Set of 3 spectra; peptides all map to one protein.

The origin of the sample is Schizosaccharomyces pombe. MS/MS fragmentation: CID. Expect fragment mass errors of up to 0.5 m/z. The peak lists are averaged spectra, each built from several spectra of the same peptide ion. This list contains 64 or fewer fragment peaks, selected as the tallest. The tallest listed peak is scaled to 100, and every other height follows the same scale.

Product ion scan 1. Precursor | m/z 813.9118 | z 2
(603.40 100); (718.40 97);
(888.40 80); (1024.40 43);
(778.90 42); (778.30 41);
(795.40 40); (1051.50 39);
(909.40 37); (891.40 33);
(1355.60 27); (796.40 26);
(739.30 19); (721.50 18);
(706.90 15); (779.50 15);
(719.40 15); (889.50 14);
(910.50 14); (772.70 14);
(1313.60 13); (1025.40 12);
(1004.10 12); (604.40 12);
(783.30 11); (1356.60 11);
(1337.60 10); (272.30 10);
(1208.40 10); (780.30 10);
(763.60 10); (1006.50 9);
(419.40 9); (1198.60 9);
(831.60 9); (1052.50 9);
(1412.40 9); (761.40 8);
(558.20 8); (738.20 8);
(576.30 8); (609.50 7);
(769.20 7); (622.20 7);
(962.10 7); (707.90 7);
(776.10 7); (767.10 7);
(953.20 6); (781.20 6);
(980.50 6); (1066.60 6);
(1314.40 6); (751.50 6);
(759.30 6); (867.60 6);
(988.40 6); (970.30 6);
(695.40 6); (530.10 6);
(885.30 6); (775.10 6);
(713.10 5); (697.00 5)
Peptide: TIVDFYGIDPSFPR - confident
Annotated peaks:
  272.30 y2
  419.40 y3
  558.20 b5-18
  576.30 b5
  603.40 y5
  604.40 y5 M+1
  706.90 y12^2+
  718.40 y6
  719.40 y6 M+1
  739.30 b6
  763.60 y13^2+
  778.30 b7-18
  796.40 b7
  831.60 y7
  888.40 y8
  889.50 y8 M+1
  891.40 b8-18
  909.40 b8
  910.50 b8 M+1
  1006.50 b9-18
  1024.40 b9
  1025.40 b9 M+1
  1051.50 y9
  1052.50 y9 M+1
  1198.60 y10
  1313.60 y11
  1314.40 y11 M+1
  1337.60 b12-18
  1355.60 b12
  1356.60 b12 M+1

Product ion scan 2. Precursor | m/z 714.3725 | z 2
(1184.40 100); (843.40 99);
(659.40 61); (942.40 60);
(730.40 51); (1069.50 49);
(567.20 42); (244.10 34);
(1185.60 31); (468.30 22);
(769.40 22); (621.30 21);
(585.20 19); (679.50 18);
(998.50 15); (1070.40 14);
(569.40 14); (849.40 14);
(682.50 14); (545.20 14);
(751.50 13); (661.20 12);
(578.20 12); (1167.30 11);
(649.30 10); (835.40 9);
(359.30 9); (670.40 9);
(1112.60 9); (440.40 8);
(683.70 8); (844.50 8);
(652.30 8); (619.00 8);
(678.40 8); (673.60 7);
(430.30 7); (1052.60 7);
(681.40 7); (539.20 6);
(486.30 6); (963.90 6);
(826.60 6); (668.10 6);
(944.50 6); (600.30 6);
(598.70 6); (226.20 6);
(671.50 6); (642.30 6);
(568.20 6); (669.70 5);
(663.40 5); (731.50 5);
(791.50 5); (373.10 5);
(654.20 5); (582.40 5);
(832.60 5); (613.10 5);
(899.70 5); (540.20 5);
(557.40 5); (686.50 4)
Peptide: SVEGLVIANDADPK - confident
Annotated peaks:
  226.20 y2-18
  244.10 y2
  359.30 y3
  373.10 b4
  430.30 y4
  468.30 b5-18
  486.30 b5
  545.20 y5
  567.20 b6-18
  585.20 b6
  621.30 y12^2+
  642.30 y6-17
  659.40 y6
  670.40 a7
  730.40 y7
  731.50 y7 M+1
  751.50 b8-18
  769.40 b8
  843.40 y8
  844.50 y8 M+1
  942.40 y9
  998.50 b10
  1052.60 b11-17
  1069.50 b11
  1070.40 b11 M+1
  1112.60 y11
  1184.40 b12
  1185.60 b12 M+1

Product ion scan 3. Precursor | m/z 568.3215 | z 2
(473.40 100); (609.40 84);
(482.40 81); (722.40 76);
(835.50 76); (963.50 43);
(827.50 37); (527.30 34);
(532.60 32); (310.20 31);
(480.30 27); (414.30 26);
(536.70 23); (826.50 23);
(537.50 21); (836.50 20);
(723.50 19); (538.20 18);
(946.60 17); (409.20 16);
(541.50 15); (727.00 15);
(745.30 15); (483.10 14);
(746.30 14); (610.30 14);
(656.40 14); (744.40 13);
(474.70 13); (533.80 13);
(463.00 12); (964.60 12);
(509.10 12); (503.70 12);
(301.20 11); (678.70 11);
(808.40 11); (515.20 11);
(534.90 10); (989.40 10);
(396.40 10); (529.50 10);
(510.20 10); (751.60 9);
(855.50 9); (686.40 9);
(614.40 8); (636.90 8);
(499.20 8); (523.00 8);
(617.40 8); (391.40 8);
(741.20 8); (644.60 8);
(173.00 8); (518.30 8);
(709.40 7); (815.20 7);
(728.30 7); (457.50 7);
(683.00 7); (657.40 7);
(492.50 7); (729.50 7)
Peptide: TAQLIEAVYK - confident
Annotated peaks:
  173.00 b2
  301.20 b3
  310.20 y2
  409.20 y3
  414.30 b4
  473.40 y8-18^2+
  480.30 y4
  482.40 y8^2+
  527.30 b5
  609.40 y5
  610.30 y5 M+1
  656.40 b6
  657.40 b6 M+1
  709.40 b7-18
  722.40 y6
  723.50 y6 M+1
  808.40 b8-18
  826.50 b8
  835.50 y7
  836.50 y7 M+1
  963.50 y8
  964.60 y8 M+1
  989.40 b9

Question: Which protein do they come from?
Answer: Multisite-specific tRNA:(cytosine-C(5))-methyltransferase trm4b (trm4b, O13935).

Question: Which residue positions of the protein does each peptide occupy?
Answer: TAQLIEAVYK (174-183), SVEGLVIANDADPK (199-212), TIVDFYGIDPSFPR (496-509).

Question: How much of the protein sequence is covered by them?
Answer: covered=38; length=685 residues; coverage=6%